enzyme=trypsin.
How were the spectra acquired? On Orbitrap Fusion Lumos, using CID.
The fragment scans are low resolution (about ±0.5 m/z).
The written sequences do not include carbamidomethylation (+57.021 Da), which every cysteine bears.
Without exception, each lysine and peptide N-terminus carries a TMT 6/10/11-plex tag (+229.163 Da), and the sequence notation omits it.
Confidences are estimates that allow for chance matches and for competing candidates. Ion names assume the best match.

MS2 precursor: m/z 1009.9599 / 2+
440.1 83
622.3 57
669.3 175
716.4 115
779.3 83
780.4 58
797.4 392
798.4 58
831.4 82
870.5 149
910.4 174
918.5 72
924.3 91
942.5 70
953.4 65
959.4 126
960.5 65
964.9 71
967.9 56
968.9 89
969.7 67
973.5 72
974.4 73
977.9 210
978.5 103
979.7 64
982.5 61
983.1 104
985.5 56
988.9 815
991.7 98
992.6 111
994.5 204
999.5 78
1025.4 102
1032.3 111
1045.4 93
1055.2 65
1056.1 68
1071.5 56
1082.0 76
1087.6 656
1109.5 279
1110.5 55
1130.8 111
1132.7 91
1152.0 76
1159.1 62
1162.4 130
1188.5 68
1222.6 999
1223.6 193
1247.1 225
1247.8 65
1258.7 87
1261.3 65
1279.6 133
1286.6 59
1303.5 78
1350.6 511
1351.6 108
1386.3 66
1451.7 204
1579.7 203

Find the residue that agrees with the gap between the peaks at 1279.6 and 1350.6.
The gap comes to 71.0. The residue that fits is alanine (A), residue mass 71.0.

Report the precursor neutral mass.
With 1.00728 as the proton mass, (m/z − 1.00728) × 2 = 2017.905 Da.

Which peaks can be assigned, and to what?
y3 (440.1) | y5 (669.3) | b4 (716.4) | y7-H2O (779.3) | y7 (797.4) | y7 isotope (798.4) | b5 (831.4) | y8 (910.4) | b6 (994.5) | y9 (1025.4) | b7 (1109.5) | b7 isotope (1110.5) | y10 (1188.5) | b8 (1222.6) | b8 isotope (1223.6) | b9 (1279.6) | y11-NH3 (1286.6) | y11 (1303.5) | b10 (1350.6) | b10 isotope (1351.6) | b11 (1451.7) | b12 (1579.7)

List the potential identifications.
ICNVDYDIGATQCNF
Estimated confidence: 0.99

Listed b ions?
b4, b5, b6, b7, b8, b9, b10, b11 and b12.

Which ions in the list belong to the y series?
y3, y5, y7, y8, y9, y10 and y11.